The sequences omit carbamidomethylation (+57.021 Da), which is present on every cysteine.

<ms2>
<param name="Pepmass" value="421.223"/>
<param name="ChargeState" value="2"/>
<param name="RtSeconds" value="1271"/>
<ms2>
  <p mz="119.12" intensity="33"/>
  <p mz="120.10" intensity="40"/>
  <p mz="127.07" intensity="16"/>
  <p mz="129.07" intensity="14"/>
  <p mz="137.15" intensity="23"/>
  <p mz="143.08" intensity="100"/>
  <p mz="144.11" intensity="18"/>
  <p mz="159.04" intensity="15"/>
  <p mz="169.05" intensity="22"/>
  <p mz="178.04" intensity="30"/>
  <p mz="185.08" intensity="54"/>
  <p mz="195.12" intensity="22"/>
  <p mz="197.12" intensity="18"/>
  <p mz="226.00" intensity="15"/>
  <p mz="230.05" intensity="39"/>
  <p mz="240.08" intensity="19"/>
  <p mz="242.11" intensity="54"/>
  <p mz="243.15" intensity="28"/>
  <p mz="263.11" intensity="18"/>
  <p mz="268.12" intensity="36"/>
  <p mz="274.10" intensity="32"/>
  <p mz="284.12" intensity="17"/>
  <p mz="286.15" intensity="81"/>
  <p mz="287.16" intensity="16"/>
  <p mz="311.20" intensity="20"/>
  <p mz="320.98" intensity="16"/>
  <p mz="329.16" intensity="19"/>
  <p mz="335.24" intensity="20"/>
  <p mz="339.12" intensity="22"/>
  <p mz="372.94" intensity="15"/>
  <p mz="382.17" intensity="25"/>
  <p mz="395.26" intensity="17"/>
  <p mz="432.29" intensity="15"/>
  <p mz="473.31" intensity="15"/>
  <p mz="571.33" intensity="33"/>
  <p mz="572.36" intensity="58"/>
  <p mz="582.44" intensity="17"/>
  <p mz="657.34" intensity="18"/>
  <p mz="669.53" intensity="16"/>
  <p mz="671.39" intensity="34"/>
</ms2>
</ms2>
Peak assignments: y1 +R(+10) (185.08), y3 +SG (329.16), y7 (671.39), b8 (657.34), a2 (143.08), y2 or b3 (242.11)
Interpretation: LGAGVDSGR(+10) - possible, 50% / LGAPSPGDK - unlikely, 5% / other - possible, 45%

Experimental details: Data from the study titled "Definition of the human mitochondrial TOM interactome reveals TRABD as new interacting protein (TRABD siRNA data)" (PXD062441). The origin of the sample is Homo sapiens. Recorded for this sample: strain: HEK293 Flp-In T-REx; material: whole cell lysate; medium: SILAC DMEM high glucose with 10% dialyzed FBS; time: 72 h after siRNA transfection; silac mix: TRABD siRNA versus non-targeting siRNA. Protease: trypsin. Mass spectrometer: Orbitrap Ascend. Fragmentation method: HCD. Fragment tolerance: 0.5 m/z.